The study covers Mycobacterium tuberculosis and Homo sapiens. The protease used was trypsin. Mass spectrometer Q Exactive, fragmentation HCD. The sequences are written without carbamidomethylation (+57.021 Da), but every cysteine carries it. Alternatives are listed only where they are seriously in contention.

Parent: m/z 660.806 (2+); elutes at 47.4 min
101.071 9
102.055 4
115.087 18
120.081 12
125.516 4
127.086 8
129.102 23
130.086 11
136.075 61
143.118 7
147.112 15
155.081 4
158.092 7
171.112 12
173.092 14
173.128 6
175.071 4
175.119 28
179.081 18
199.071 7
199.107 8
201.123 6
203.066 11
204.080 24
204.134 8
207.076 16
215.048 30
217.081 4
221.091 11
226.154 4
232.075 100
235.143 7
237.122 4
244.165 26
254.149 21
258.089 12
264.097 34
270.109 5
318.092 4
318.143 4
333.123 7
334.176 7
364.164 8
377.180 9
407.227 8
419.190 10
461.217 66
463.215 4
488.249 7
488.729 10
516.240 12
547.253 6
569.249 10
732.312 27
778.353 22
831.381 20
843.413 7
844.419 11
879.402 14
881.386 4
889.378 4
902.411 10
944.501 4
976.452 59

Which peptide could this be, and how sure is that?
  ACIPTGPYPCGK, 0.99

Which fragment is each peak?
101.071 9 none
102.055 4 none
115.087 18 none
120.081 12 none
125.516 4 none
127.086 8 int. GP-28
129.102 23 y1-18
130.086 11 y1-17
136.075 61 imm Y
143.118 7 none
147.112 15 y1
155.081 4 int. GP
158.092 7 none
171.112 12 int. PT-28
173.092 14 none
173.128 6 none
175.071 4 none
175.119 28 none
179.081 18 none
199.071 7 none
199.107 8 int. PT
201.123 6 none
203.066 11 none
204.080 24 a2
204.134 8 y2
207.076 16 none
215.048 30 none
217.081 4 none
221.091 11 none
226.154 4 none
232.075 100 b2
235.143 7 none
237.122 4 none
244.165 26 none
254.149 21 none
258.089 12 int. PC
264.097 34 none
270.109 5 none
318.092 4 none
318.143 4 int. GPY
333.123 7 none
334.176 7 none
364.164 8 y3
377.180 9 none
407.227 8 none
419.190 10 int. TGPY
461.217 66 y4
463.215 4 none
488.249 7 none
488.729 10 y9(2+)
516.240 12 none
547.253 6 none
569.249 10 none
732.312 27 none
778.353 22 y7
831.381 20 none
843.413 7 none
844.419 11 none
879.402 14 y8
881.386 4 none
889.378 4 none
902.411 10 none
944.501 4 none
976.452 59 y9

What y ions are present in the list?
y1, y2, y3, y4, y7, y8 and y9.

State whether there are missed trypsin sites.
Missed sites: 0.

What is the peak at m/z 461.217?
m/z 461.217: y4, the last 4 residues (PCGK), charge 1+.

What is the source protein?
Coagulation factor X (F10, P00742, Homo sapiens), residues 163 to 174.